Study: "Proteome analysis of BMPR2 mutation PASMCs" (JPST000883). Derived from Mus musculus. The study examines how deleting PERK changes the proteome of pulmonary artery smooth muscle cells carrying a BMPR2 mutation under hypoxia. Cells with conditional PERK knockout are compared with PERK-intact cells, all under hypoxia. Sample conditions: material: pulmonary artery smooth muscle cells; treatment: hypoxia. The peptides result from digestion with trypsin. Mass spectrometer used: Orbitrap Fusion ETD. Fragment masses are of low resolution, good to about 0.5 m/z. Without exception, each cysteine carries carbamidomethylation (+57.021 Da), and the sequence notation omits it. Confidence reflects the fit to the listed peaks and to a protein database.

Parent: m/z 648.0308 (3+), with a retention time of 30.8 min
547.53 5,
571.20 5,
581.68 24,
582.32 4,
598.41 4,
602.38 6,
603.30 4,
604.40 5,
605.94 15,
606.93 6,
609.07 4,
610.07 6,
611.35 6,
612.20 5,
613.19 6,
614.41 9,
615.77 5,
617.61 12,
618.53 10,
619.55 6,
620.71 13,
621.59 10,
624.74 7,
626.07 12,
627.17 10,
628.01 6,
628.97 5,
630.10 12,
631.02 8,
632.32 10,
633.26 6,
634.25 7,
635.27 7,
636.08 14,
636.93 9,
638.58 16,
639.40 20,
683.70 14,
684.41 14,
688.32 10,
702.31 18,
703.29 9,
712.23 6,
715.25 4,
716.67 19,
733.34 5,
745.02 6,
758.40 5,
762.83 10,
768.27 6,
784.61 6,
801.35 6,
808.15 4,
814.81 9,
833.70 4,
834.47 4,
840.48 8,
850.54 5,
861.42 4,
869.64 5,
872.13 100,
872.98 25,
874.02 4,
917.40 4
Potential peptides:
  AKPGAYKVQVVVPEAETR (confidence 90%)
PTMs: none
Elemental formula: C87H144N24O26
Mass error: +1.1 ppm
Cleavages seen: 3 of 17
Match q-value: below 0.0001
Protein: BOS complex subunit NOMO1 (Nomo1, Q6GQT9)
Protein positions: 449-466
Taxon: Mus musculus
Fragment matches: {"y6": 702.31, "y7": 801.35, "y16^2+": 872.13, "y6 M+1": 703.29}